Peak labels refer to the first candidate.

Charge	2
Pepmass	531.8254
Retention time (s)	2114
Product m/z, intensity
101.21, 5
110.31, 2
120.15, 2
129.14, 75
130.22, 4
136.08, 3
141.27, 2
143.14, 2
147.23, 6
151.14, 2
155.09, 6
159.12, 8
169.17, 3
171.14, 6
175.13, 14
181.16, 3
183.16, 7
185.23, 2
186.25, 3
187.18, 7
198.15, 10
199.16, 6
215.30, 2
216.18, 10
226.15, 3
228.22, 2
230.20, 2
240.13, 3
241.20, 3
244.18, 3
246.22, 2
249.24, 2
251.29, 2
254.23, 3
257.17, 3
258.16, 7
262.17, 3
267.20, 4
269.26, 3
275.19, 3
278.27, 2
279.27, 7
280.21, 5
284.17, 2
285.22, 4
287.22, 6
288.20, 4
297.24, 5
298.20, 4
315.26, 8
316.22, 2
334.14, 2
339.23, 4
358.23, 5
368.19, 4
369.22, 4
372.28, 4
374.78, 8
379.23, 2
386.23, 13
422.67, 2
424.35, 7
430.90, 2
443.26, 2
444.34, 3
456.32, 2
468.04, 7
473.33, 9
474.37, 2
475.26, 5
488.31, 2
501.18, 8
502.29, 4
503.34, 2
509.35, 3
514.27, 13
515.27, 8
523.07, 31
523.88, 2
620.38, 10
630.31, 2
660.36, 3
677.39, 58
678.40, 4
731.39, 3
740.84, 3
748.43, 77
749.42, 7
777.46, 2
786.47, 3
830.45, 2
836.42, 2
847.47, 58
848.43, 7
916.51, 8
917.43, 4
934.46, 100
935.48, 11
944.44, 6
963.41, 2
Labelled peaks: [(175.13, "y1"), (198.15, "b2-H2O"), (216.18, "b2"), (287.22, "a3"), (288.20, "y2"), (297.24, "b3-H2O"), (315.26, "b3"), (368.19, "b4-H2O"), (369.22, "b4-NH3"), (386.23, "b4"), (443.26, "b5"), (456.32, "y3-NH3"), (473.33, "y3"), (474.37, "y3 M+1"), (523.07, "prec-H2O++"), (620.38, "y4"), (660.36, "y5-NH3"), (677.39, "y5"), (678.40, "y5 M+1"), (731.39, "y6-NH3"), (748.43, "y6"), (749.42, "y6 M+1"), (830.45, "y7-NH3"), (847.47, "y7"), (848.43, "y7 M+1"), (916.51, "y8-H2O"), (934.46, "y8"), (935.48, "y8 M+1")]
Leading candidate: KSVAGFK(cam)IR [fairly confident]
PTMs: carbamidomethylation on K7
Formula: C48H83N15O12
Precursor error: +1.6 ppm
Precursor neutral mass: 1061.636 Da

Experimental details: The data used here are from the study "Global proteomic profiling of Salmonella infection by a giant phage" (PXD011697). Species: Salmonella phage SPN3US. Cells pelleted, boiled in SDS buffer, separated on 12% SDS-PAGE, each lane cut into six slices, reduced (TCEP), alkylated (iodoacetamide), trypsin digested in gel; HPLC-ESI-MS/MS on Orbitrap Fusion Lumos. Digest: trypsin. The data come from Orbitrap Fusion Lumos. Expect fragment mass errors of up to 0.5 m/z.